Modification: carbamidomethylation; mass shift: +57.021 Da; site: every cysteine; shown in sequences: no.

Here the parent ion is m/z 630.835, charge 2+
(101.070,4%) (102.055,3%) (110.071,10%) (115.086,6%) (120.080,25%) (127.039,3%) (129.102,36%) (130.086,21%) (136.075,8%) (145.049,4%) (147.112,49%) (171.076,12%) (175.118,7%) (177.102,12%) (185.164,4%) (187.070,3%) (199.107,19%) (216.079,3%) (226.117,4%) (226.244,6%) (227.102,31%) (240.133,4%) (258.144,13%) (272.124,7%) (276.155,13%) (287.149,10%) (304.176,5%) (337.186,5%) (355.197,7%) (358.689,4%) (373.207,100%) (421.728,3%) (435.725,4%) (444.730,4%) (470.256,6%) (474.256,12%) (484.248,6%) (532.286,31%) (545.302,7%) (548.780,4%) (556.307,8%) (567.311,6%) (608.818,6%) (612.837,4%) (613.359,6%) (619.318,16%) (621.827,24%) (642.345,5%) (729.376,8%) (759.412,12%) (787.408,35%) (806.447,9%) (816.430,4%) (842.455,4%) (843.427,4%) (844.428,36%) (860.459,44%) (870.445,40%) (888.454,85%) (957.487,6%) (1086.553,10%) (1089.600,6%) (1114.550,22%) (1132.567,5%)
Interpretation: FRLDSPATPEK, 99%
Modified residues: none
Monoisotopic mass: 1259.6510 Da
Matched intensity: 76%
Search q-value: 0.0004
From protein: Xanthine dehydrogenase/oxidase (XDH, P47989)
Termini: one end was not made by the enzyme
Stretches of unproven order: F1-R2, L3-D4
Fragment assignments: {"147.11": "y1", "276.16": "y2", "373.21": "y3", "474.26": "y4", "642.35": "y6", "729.38": "y7", "957.49": "y9", "304.18": "b2", "532.29": "b4", "619.32": "b5", "358.69": "b6^2", "787.41": "b7", "888.45": "b8", "444.73": "b8^2", "1114.55": "b10", "129.10": "y1-18", "130.09": "y1-17", "258.14": "y2-18", "355.20": "y3-18", "287.15": "b2-17", "870.45": "b8-18", "435.73": "b8-18^2", "484.25": "b9-18^2", "759.41": "a7", "860.46": "a8", "1086.55": "a10", "621.83": "p-18^2", "199.11": "int. TP", "227.10": "int. PE", "102.06": "imm E", "120.08": "imm F"}

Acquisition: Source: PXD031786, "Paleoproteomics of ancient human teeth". Sample species: Homo sapiens. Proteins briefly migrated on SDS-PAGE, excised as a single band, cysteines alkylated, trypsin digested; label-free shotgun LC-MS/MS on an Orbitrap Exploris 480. Sample details: material: ancient tooth. Digestion protease: trypsin. MS/MS acquired on Orbitrap Exploris 480.